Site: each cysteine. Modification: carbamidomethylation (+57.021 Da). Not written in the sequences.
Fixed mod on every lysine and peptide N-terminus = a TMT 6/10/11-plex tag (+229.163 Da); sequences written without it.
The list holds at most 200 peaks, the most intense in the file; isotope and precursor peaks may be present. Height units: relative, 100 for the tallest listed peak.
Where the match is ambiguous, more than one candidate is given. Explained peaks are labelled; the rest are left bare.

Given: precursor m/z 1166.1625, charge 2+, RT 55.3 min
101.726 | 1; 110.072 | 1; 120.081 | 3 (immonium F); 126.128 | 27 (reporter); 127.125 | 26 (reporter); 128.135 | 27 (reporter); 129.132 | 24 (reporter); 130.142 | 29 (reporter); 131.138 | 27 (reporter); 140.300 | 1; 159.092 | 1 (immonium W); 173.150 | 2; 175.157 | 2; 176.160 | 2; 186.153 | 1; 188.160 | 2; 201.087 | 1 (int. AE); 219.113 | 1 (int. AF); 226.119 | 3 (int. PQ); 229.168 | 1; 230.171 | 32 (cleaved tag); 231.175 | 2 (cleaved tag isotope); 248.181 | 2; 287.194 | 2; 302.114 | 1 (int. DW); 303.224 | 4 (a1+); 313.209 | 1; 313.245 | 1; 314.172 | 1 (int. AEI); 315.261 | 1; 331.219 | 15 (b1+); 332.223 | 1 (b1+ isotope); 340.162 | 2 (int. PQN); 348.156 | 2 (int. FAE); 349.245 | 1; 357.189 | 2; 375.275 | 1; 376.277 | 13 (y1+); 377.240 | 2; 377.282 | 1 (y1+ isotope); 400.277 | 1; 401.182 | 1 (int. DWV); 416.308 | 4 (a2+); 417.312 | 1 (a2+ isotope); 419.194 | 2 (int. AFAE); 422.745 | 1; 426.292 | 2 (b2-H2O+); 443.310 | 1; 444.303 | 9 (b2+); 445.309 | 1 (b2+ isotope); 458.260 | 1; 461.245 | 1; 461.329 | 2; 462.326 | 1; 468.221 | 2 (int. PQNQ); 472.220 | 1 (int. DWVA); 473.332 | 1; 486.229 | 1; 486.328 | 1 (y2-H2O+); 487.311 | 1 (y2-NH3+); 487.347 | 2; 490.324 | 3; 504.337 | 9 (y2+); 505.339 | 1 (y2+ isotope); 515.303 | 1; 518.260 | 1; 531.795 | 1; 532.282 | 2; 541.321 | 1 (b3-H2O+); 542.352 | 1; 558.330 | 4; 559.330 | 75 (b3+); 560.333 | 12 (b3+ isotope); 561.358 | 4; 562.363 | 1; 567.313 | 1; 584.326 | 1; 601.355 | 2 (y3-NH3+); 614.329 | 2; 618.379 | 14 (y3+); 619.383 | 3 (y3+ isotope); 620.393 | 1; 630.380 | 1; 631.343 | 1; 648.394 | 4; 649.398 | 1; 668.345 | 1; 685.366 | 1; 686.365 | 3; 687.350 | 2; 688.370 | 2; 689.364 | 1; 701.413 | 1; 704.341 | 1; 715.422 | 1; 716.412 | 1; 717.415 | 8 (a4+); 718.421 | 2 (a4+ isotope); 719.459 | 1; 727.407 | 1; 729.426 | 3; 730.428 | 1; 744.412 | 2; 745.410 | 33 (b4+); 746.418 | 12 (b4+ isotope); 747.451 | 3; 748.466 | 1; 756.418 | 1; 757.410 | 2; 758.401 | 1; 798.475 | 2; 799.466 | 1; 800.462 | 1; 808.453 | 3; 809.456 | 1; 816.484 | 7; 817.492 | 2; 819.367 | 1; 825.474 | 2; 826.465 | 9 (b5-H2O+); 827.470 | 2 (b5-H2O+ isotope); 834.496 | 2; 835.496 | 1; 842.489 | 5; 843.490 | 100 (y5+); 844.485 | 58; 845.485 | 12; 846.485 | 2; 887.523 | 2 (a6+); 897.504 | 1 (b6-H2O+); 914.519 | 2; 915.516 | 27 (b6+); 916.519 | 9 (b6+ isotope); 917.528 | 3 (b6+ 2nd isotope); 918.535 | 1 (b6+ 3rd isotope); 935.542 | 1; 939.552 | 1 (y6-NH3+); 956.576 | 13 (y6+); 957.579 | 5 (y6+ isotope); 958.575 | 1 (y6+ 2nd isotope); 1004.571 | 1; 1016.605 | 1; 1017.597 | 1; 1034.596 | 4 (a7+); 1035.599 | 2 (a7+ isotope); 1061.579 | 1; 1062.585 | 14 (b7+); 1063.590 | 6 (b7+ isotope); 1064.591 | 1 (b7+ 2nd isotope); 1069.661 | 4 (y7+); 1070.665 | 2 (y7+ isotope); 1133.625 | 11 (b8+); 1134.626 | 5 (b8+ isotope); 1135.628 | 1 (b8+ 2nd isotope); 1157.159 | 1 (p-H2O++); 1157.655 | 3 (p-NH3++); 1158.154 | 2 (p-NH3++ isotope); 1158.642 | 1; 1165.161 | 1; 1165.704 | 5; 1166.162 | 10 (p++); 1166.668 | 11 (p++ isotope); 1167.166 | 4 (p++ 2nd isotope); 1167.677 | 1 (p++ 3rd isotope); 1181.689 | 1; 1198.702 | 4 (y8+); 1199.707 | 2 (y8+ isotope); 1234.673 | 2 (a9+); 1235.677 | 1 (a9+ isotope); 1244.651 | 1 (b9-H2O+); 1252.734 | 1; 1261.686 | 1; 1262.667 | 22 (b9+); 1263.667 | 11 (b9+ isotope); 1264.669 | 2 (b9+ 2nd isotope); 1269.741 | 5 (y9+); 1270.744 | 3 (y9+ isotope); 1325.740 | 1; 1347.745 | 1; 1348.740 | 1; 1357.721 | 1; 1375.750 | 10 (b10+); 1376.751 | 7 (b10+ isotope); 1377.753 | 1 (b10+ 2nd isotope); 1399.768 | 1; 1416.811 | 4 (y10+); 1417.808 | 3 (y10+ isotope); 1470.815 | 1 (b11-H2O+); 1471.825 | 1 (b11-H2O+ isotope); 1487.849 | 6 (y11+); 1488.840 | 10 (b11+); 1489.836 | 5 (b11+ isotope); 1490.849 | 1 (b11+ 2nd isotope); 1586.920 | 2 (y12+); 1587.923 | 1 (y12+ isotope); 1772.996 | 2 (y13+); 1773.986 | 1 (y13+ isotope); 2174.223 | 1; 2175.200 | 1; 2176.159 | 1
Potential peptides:
  TIDWVAFAEIIPQNQK (0.99)
PTMs: only the fixed ones | Calculated mass: 2330.3040 Da | Error: +2.8 ppm | Matched intensity: 79% | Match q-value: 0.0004 | Protein match: ATP synthase peripheral stalk subunit d, mitochondrial (ATP5PD, O75947) | Location: 10-25 | Species: Homo sapiens | Residues whose order the peaks leave open: P12-Q13

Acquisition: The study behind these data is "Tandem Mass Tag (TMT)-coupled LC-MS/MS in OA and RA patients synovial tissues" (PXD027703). organism=Homo sapiens. Proteins were cut into peptides with trypsin. Which instrument and fragmentation? Q Exactive and HCD.